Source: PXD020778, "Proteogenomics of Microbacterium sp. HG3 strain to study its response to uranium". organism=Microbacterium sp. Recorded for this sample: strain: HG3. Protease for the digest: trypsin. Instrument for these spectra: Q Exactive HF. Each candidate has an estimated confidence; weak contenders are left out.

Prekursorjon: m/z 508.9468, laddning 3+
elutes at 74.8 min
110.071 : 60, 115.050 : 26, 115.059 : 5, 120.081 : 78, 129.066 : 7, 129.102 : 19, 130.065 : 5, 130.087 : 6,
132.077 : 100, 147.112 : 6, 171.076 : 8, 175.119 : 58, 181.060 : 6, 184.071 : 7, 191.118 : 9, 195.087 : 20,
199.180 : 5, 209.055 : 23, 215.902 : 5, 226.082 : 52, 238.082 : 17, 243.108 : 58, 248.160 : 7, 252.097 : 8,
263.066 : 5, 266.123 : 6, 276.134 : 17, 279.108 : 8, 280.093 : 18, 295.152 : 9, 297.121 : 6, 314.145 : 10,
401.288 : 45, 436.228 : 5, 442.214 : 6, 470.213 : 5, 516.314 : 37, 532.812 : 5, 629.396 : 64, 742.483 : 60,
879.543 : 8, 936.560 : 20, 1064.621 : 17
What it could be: {"NQAFGAGHLIDILR": "99%"}
Chemical formula: C68H109N21O19; Calculated mass: 1523.8209 Da; Error: -1.5 ppm; Explained intensity: 66%; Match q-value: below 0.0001; Observed mass: 1523.819 Da
Interpreted peaks: y1 175.12, y3 401.29, y4 516.31, y5 629.40, y6 742.48, y7 879.54, y8 936.56, y10 1064.62, y10^2+ 532.81, b2 243.11, b3 314.15, b2-NH3 226.08, b3-NH3 297.12, internal-GA 129.07, internal-GH 195.09, internal-AGH 266.12, internal-AFG 276.13, immonium H 110.07, immonium F 120.08